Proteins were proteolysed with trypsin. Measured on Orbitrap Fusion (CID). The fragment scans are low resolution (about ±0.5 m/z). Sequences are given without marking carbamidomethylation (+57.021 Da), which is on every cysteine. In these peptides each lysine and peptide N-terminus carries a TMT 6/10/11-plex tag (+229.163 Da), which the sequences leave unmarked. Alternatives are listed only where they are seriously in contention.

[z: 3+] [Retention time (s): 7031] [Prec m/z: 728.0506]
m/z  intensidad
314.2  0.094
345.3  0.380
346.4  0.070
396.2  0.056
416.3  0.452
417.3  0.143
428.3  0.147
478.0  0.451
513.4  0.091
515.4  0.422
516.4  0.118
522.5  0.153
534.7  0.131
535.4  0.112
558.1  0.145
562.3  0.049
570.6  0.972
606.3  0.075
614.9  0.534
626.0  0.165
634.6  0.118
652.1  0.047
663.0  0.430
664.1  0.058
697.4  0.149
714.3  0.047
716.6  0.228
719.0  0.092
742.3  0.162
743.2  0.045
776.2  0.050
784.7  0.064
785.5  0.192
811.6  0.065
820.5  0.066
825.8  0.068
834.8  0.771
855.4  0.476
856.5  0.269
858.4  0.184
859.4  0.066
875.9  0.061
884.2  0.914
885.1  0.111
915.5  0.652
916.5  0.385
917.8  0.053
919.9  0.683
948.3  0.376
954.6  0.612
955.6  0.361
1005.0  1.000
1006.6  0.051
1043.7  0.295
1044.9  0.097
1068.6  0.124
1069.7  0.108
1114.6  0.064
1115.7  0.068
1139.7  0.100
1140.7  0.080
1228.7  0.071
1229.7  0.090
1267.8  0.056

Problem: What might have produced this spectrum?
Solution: YGEYLVNAQGEDVVAGIR
Confidence: 0.99
Not ruled out: n/a

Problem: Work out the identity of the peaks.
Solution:
345.3,y3
416.3,y4
417.3,y4+i
428.3,b5(2+)
478.0,b6(2+)
513.4,y10-18(2+)
515.4,y5
516.4,y5+i
522.5,y10(2+)
558.1,y11(2+)
614.9,y12(2+)
634.6,b9(2+)
663.0,b10(2+)
742.3,b4
743.2,b4+i
834.8,b13(2+)
855.4,b5
856.5,b5+i
858.4,y8
859.4,y8+i
884.2,b14(2+)
915.5,y9
916.5,y9+i
919.9,b15(2+)
948.3,b16(2+)
954.6,b6
955.6,b6+i
1005.0,b17(2+)
1043.7,y10
1068.6,b7
1114.6,y11
1139.7,b8
1140.7,b8+i
1228.7,y12
1267.8,b9

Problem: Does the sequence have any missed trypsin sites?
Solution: The peptide contains none.

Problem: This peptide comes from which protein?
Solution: pyruvate, phosphate dikinase (PAPYR_9710, A0ABQ8UCJ7), residues 286 to 303 (not unique: other genes encoding it, 1).

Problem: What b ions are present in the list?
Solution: b4, b5, b6, b7, b8, b9, b10, b13, b14, b15, b16 and b17.